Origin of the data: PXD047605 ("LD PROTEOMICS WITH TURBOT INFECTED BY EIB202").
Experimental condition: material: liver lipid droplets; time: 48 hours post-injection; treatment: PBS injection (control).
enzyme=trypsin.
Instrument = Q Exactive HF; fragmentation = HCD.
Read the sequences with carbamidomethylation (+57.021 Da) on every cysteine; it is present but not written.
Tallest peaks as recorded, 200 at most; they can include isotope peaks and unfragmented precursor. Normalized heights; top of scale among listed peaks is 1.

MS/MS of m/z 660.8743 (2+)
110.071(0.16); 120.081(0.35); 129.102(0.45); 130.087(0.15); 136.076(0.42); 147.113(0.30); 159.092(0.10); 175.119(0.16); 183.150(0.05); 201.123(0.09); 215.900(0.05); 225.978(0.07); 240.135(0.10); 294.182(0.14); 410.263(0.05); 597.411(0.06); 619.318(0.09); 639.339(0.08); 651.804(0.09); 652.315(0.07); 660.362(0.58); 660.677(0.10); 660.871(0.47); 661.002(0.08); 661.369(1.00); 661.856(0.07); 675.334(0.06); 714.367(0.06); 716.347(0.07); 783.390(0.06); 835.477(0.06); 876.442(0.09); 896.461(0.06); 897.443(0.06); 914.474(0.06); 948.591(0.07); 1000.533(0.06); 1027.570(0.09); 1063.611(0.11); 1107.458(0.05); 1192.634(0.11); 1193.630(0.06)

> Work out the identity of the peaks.
660.871: p++
129.102: y1-H2O
120.081: imm(F)
147.113: y1
130.087: y1-NH3
294.182: y2
1063.611: y9
1192.634: y10
240.135: b2-H2O
201.123: int(SI)
1027.570: b9
948.591: y8
896.461: b8-H2O
783.390: b7-H2O
835.477: y7
714.367: b6
897.443: b8-NH3
1193.630: y10 isotope
914.474: b8

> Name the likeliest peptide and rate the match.
KEDIVESIIFK, 0.99

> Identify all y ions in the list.
y1, y2, y7, y8, y9 and y10.

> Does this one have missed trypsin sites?
1 altogether: after K1.

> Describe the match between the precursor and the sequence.
Expected m/z 660.8741; deviation +0.3 ppm.

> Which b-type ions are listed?
b6, b8 and b9.